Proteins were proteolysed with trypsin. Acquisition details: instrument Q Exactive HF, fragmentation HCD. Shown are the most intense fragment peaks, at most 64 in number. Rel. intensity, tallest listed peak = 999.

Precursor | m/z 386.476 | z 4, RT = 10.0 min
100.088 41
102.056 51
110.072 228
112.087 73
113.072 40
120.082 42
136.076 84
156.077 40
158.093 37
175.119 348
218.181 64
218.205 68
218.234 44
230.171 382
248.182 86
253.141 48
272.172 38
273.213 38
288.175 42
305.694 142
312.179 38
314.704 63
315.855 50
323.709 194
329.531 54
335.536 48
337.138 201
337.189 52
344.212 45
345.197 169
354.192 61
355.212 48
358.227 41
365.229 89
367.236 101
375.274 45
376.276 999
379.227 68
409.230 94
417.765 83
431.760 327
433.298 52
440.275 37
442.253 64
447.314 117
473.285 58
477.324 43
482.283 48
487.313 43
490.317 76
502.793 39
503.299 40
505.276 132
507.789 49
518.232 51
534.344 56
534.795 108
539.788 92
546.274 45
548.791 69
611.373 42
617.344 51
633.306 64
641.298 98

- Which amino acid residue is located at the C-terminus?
  It is lysine (K).

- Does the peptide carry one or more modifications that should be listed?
  Yes. Modification list: a TMT 6/10/11-plex tag on the N-terminus, oxidation on M6 and a TMT 6/10/11-plex tag on K9.

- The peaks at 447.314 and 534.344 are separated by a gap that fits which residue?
  The gap is 87.030, which matches serine (S), residue mass 87.032.

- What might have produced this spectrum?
  [TMT6plex]-HRPLEM[Oxidation]SAK[TMT6plex]
P(correct): 95%

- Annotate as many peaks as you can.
  376.276  y1+ +K[TMT6plex]
447.314  y2+ +A
534.344  y3+ +S
431.760  b5++
288.175  b5+++
505.276  b6++ +M[Oxidation]
337.189  b6+++
548.791  b7++ +S
358.227  b4-H2O++
539.788  b7-H2O++
102.056  imm(E)
110.072  imm(H)
112.087  imm(R-NH3)
230.171  tag ion

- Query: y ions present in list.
  y1, y2 and y3.

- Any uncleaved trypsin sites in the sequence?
  Count: 0.